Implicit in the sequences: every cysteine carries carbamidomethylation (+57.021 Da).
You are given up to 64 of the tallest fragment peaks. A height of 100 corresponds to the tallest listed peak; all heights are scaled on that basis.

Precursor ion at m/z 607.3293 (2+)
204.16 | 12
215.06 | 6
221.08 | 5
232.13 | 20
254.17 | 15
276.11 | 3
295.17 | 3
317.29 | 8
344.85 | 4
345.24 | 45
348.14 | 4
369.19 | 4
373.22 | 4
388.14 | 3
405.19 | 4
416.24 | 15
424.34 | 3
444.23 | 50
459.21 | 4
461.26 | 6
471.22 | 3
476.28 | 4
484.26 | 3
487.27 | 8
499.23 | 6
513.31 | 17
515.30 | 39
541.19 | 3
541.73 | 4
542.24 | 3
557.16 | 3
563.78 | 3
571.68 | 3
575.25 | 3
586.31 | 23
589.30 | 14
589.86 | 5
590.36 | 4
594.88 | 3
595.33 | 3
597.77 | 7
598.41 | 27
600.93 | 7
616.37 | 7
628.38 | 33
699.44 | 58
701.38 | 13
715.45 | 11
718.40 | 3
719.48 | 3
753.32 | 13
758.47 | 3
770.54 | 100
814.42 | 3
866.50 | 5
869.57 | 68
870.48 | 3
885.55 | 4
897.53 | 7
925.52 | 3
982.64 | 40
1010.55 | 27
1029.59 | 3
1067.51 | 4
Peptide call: ACLVAADPVIGK, probability 99%
Modifications: only the fixed ones; Calculated mass: 1212.6536 Da; Share of listed intensity explained: 74%; Protein match: Pyruvate kinase (AB1Y20_006567, A0AB34IXT3); Measured neutral mass: 1212.644 Da
Peak assignments: 204.16 = y2 or a2 | 232.13 = b2 | 345.24 = b3 | 416.24 = y4 or a4 | 444.23 = b4 | 487.27 = a5 | 513.31 = y5 | 515.30 = b5 | 586.31 = b6 | 598.41 = p-H2O²⁺ | 628.38 = y6 | 699.44 = y7 | 701.38 = b7 | 770.54 = y8 | 869.57 = y9 | 870.48 = y9+i | 897.53 = b9 | 982.64 = y10 | 1010.55 = b10 | 1067.51 = b11

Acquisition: The sample material stems from Prymnesium parvum. Conditions of this sample: strain: 12B1; material: lyophilized cell pellet; extract: tryptic peptides (urea/SDS lysate). Proteolysis was carried out with trypsin. Instrument: Orbitrap Fusion (fragmentation by CID). Fragment tolerance: 0.5 m/z.